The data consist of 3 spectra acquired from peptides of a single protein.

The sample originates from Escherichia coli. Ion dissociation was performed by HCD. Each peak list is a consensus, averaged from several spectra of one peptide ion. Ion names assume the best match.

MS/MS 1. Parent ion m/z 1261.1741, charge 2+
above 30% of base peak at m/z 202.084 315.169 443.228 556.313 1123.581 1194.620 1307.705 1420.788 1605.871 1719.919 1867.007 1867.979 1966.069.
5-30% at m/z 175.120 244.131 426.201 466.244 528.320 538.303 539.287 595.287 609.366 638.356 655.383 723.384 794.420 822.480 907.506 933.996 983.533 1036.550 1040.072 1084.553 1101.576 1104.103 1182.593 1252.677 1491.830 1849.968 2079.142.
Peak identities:
* 175.12 = y1 +R
* 466.24 = y3 +YQ
* 595.29 = y4 +E
* 723.38 = y5 +K
* 794.42 = y6 +A
* 907.51 = y7 +I
* 1036.55 = y8 +E
* 1123.58 = y9 +S
* 1194.62 = y10 +A
* 1307.71 = y11 +L
* 1420.79 = y12 +I
* 1491.83 = y13 +A
* 1605.87 = y14 +N
* 1719.92 = y15 +N
* 934.00 = y16 2+ +F
* 1966.07 = y17 +V
* 983.53 = y17 2+
* 2079.14 = y18 +L
* 1040.07 = y18 2+
* 1104.10 = y19 2+ +Q
* 202.08 = b2 +SN
* 315.17 = b3 +I
* 443.23 = b4 +Q
* 556.31 = b5 +L
* 655.38 = b6 +V
* 1101.58 = b10
* 1849.97 = y16-NH3
* 426.20 = b4-NH3
* 538.30 = b5-H2O
* 539.29 = b5-NH3
* 638.36 = b6-NH3
* 1084.55 = b10-NH3
* 528.32 = a5
* 1252.68 = p-NH3 2+
ID: SNIQLVFNNAILASEIAKEYQR [0.99]

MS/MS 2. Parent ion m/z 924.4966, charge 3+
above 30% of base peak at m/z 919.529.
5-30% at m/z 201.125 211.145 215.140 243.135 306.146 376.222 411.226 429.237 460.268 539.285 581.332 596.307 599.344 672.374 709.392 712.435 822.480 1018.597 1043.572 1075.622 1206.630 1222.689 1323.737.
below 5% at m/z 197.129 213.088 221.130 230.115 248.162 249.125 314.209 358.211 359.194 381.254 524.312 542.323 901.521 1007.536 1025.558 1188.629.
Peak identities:
* 248.16 = y2 +TK
* 376.22 = y3 +Q
* 539.29 = y4 +Y
* 596.31 = y5 +G
* 709.39 = y6 +I
* 822.48 = y7 +L
* 919.53 = y8 +P
* 460.27 = y8 2+
* 1018.60 = y9 +V
* 1075.62 = y10 +G
* 1222.69 = y11 +F
* 1323.74 = y12 +T
* 201.13 = b2 +SI
* 314.21 = b3 +L
* 429.24 = b4 +D
* 542.32 = b5 +L
* 599.34 = b6 +G
* 712.44 = b7 +L
* 1043.57 = b10 +TTE
* 1206.63 = b11 +Y
* 358.21 = y3-H2O
* 359.19 = y3-NH3
* 901.52 = y8-H2O
* 411.23 = b4-H2O
* 524.31 = b5-H2O
* 581.33 = b6-H2O
* 1025.56 = b10-H2O
* 1188.63 = b11-H2O
* 197.13 = VP internal
* 211.15 = PL internal
* 215.14 = LT internal
* 221.13 = TF-CO internal
* 230.12 = QT internal
* 243.14 = LE internal
* 249.13 = TF internal
* 306.15 = TFG internal
* 381.25 = PLIG internal
* 672.37 = PLIGYQ internal
ID: SILDLGLTTEYLETFGVPLIGYQTK [0.99]

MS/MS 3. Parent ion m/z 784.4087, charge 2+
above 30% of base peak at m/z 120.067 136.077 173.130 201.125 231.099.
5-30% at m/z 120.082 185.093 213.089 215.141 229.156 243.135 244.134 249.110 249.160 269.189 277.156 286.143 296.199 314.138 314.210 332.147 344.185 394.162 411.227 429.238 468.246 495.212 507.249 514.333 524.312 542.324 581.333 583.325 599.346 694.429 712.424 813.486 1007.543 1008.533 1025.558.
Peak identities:
* 120.07 = y1 +T
* 249.11 = y2 +E
* 201.13 = b2 +SI
* 314.21 = b3 +L
* 429.24 = b4 +D
* 542.32 = b5 +L
* 599.35 = b6 +G
* 712.42 = b7 +L
* 813.49 = b8 +T
* 231.10 = y2-H2O
* 344.19 = y3-H2O
* 507.25 = y4-H2O
* 296.20 = b3-H2O
* 411.23 = b4-H2O
* 524.31 = b5-H2O
* 581.33 = b6-H2O
* 694.43 = b7-H2O
* 1025.56 = b10-H2O
* 173.13 = a2
* 514.33 = a5
* 215.14 = LT internal
* 243.14 = LE internal
* 249.16 = YL-CO internal
* 277.16 = YL internal
* 286.14 = DLG internal
* 314.14 = TTE-H2O internal
* 332.15 = TTE internal
* 394.16 = TEY internal
* 495.21 = TTEY internal
* 136.08 = immonium Y
ID: SILDLGLTTEYLET [0.99]

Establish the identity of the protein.
Pseudouridine-5'-phosphate glycosidase (psuG, P33025).

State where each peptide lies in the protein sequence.
SILDLGLTTEYLET (167-180), SILDLGLTTEYLETFGVPLIGYQTK (167-191), SNIQLVFNNAILASEIAKEYQR (288-309).

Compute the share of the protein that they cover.
Coverage 15% (47/312 residues).